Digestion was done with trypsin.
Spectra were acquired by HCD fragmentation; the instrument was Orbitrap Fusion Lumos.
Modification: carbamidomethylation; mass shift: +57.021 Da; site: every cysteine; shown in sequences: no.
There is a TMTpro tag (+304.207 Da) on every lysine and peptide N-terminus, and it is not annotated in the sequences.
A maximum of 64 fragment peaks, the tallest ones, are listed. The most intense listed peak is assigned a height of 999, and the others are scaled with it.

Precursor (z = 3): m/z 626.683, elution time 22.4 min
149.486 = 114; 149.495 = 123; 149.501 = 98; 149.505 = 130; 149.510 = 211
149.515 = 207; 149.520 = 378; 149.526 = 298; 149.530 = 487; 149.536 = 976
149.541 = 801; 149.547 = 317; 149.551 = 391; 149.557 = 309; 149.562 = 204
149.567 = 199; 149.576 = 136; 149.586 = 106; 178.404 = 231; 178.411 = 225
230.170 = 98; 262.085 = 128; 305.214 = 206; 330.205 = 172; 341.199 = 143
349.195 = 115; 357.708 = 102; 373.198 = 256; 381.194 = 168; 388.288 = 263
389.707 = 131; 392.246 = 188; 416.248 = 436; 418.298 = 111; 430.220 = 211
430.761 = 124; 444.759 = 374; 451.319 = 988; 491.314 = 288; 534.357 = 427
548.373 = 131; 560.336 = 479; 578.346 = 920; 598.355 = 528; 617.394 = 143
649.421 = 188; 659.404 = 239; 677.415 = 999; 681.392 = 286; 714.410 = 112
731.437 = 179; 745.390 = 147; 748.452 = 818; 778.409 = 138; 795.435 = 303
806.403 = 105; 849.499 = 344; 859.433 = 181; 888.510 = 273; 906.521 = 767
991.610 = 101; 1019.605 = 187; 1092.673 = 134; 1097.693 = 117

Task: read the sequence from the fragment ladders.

From precursor m/z 626.683 and charge 3+, the neutral mass comes to 1877.027 Da.

y ladder, read from the C-terminal end, beginning with water plus a proton (19.018):
y1 451.319: +432.301 = K(+304.21)
y2 598.355: +147.036 = M(+15.99)
y3 745.390: +147.035 = M(+15.99)
y4 859.433: +114.043 = N
Intact peptide (MH+) less the final y ion: 1018.60 = a stretch of undetermined residues

Here is the b series, read from the N-terminus and starting from a proton (1.007):
b1 392.246: +391.239 = S with the terminal +304.21
b2 491.314: +99.068 = V
b3 578.346: +87.032 = S
b4 677.415: +99.069 = V
b5 748.452: +71.037 = A
b6 849.499: +101.047 = T
b7 906.521: +57.022 = G
b8 1019.605: +113.084 = L/I

The peptide comes out as SVSVATGLNM(ox)M(ox)K, calculated mass 1877.025 Da. The steps do not tell L from I, so the letters chosen there are not shown by the ladders.

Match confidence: secure
Peak annotations:
| m/z | ion |
|---|---|
| 451.32 | y1 |
| 598.36 | y2 |
| 745.39 | y3 |
| 373.20 | y3^2 |
| 859.43 | y4 |
| 430.22 | y4^2 |
| 392.25 | b1 |
| 491.31 | b2 |
| 578.35 | b3 |
| 677.42 | b4 |
| 748.45 | b5 |
| 849.50 | b6 |
| 906.52 | b7 |
| 1019.61 | b8 |
| 534.36 | y2-CH4SO |
| 681.39 | y3-CH4SO |
| 341.20 | y3-CH4SO^2 |
| 795.44 | y4-CH4SO |
| 560.34 | b3-H2O |
| 659.40 | b4-H2O |
| 888.51 | b7-H2O |
| 649.42 | a4 |
| 991.61 | a8 |
| 262.09 | internal NM(ox) |
| 305.21 | tag ion |